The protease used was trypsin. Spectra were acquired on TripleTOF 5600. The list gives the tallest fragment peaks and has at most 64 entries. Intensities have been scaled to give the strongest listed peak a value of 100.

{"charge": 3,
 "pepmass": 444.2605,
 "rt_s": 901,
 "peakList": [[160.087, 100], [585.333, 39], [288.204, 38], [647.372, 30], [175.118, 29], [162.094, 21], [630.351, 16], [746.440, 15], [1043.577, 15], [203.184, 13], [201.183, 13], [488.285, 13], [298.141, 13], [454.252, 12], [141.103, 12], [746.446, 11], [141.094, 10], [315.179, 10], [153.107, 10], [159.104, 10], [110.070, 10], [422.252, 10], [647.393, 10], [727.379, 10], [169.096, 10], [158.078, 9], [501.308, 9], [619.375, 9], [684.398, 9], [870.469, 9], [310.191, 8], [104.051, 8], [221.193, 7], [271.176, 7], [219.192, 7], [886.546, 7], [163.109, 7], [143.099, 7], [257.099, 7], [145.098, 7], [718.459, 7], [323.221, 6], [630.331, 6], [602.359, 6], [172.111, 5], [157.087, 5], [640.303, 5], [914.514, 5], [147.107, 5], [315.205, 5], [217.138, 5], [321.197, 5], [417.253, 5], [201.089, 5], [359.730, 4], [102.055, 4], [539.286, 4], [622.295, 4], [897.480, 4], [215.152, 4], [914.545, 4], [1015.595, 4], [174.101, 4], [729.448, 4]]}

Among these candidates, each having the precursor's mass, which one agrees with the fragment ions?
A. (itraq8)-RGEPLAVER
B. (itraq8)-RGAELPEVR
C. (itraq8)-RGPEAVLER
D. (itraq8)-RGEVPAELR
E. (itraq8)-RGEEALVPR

Candidate D. Number of matched b and y ions: 4 for A, 2 for B, 4 for C, 12 for D and 4 for E.

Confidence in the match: 0.99
Peak labels: {"102.06": "imm E", "175.12": "y1", "271.18": "y2-NH3", "288.20": "y2", "298.14": "int. PAE", "417.25": "y3", "422.25": "b5²⁺", "488.29": "y4", "501.31": "b2-NH3", "585.33": "y5", "619.38": "a3", "630.35": "b3-NH3", "647.37": "b3", "684.40": "y6", "746.45": "b4", "870.47": "y8", "886.55": "a6", "914.55": "b6", "1043.58": "b7"}